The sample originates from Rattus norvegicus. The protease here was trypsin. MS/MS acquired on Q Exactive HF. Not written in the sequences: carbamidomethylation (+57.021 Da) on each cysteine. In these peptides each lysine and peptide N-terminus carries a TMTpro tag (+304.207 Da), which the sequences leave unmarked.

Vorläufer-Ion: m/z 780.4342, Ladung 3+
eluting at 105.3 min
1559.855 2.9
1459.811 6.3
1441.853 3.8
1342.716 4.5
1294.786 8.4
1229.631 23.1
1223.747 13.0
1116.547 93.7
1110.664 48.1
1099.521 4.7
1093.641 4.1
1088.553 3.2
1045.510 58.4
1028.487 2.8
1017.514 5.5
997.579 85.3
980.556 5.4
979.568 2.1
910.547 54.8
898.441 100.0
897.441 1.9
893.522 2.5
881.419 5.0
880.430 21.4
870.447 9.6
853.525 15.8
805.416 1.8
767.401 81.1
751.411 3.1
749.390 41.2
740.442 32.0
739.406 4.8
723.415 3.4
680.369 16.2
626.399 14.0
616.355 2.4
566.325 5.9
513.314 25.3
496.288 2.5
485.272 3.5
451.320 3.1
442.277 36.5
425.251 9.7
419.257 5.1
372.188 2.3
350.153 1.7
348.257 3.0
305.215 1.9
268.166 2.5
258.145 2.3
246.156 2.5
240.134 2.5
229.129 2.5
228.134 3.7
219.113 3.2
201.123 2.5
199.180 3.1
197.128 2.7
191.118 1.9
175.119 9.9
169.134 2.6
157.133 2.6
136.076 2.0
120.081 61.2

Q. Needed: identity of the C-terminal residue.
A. R = arginine.

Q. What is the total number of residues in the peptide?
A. Residues: 19.

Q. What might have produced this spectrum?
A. {"NFNSMFAIISGLNLAPVAR": "99%"}

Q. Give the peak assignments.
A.
120.081: Imm-F
169.134: int PV-CO
175.119: y1
191.118: int FA-CO
197.128: int PV
201.123: int IS
219.113: int FA
228.134: int LN
229.129: y2-NH3
240.134: int ISG-H2O
246.156: y2
258.145: int ISG
268.166: int APV
305.215: tag ion
350.153: int MFA
372.188: int SGLN
419.257: b1
425.251: y4-NH3
442.277: y4
496.288: y5-NH3
513.314: y5
566.325: b2
626.399: y6
680.369: b3
723.415: y7-NH3
739.406: a4
740.442: y7
749.390: b4-H2O
767.401: b4
853.525: y8
870.447: a5
880.430: b5-H2O
881.419: b5-NH3
893.522: y9-NH3
898.441: b5
910.547: y9
979.568: y10-H2O
980.556: y10-NH3
997.579: y10
1017.514: a6
1028.487: b6-NH3
1045.510: b6
1088.553: a7
1093.641: y11-NH3
1099.521: b7-NH3
1110.664: y11
1116.547: b7
1223.747: y12
1229.631: b8
1294.786: y13
1342.716: b9
1441.853: y14

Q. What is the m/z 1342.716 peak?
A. The peak at m/z 1342.716 is assigned to b9, which represents the first 9 residues (NFNSMFAII), charge 1+.

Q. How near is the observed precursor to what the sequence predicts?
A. Error in ppm: +0.7 (calculated m/z 780.4337).

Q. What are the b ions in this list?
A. b1, b2, b3, b4, b5, b6, b7, b8 and b9.